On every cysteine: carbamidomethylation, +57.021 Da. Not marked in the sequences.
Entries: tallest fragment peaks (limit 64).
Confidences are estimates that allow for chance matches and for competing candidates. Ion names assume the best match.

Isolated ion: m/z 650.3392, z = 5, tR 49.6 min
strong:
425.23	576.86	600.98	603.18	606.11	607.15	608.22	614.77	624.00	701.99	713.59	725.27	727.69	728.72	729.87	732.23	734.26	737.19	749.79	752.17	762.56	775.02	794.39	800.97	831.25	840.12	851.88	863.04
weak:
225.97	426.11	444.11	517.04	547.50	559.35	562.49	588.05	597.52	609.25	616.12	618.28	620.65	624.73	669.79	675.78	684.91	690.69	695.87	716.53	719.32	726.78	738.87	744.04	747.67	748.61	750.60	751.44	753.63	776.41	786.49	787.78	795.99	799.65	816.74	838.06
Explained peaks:
- y6, 608.22
- y8 2+ +LK, 425.23
- y14 2+, 775.02
- b4, 444.11
- b15 2+, 786.49
- y6 iso1, 609.25
Proposed sequence: DKAESKVNEGKNEAAKVVKEEDLKSSETGK (highly likely)
PTMs: none
Chemical formula: C135H231N39O53
Calculated monoisotopic mass: 3246.6579 Da
Explained intensity: 10%
Protein: Probable mitochondrial import receptor subunit tom70 (tom70, O14217)
Position in protein: 69-98
Taxon: Schizosaccharomyces pombe
Order taken from the database: D1-E4, S5-A15, V17-D22, L23-K24, S25-K30

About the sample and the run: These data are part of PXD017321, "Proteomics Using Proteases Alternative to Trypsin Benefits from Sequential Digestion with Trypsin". The sample was taken from Schizosaccharomyces pombe OY26. Conditions of this sample: strain: oy26; material: whole cell lysate; extract: in-gel digest with AspN. Enzyme used for proteolysis: Asp-N. Spectra were acquired by CID fragmentation; the instrument was LTQ Orbitrap Elite. Fragment tolerance: 0.5 m/z.